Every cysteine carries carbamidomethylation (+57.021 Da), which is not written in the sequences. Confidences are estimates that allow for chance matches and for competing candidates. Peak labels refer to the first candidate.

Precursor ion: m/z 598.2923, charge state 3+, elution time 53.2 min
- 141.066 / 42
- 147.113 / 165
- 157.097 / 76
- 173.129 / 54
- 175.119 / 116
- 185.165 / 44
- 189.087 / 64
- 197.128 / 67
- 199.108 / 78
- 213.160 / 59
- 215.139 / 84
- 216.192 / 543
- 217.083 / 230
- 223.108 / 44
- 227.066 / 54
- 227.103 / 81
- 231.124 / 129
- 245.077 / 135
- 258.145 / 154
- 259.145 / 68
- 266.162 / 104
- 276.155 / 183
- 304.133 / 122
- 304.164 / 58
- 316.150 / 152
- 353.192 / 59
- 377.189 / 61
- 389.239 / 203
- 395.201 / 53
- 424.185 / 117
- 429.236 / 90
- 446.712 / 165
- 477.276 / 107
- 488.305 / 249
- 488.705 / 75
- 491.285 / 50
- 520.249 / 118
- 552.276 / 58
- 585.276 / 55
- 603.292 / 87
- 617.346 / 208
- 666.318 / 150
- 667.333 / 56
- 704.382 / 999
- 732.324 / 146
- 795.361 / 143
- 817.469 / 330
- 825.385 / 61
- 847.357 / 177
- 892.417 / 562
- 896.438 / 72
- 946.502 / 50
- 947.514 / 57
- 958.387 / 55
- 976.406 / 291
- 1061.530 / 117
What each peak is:
y1 147.113
y2 276.155
y3 389.239
y4 488.305
y5 617.346
y6 704.382
y7 817.469
y8 946.502
y9 1061.530
b2 266.162
b3 353.192
b5 603.292
b6 732.324
b7 847.357
b7++ 424.185
b8 976.406
b8++ 488.705
y2-H2O 258.145
b5-H2O 585.276
b8-H2O 958.387
int. VL-CO 185.165
int. SE-CO 189.087
int. VL 213.160
int. SE 217.083
int. ED-H2O 227.066
int. ED 245.077
int. SEV 316.150
int. LSEV 429.236
Leading candidate: KHSSYEDELSEVLEK [very strong, 99%]
Precursor mass error: +1.3 ppm
Backbone bonds with an ion: 12 of 14
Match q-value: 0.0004

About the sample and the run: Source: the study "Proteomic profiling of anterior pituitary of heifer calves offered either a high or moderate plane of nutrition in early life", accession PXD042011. The origin of the sample is Bos taurus. Experimental condition: material: anterior pituitary; treatment: high plane of nutrition; time: 21 weeks of age. The digestion used trypsin. Run on Q Exactive HF, fragmented with HCD.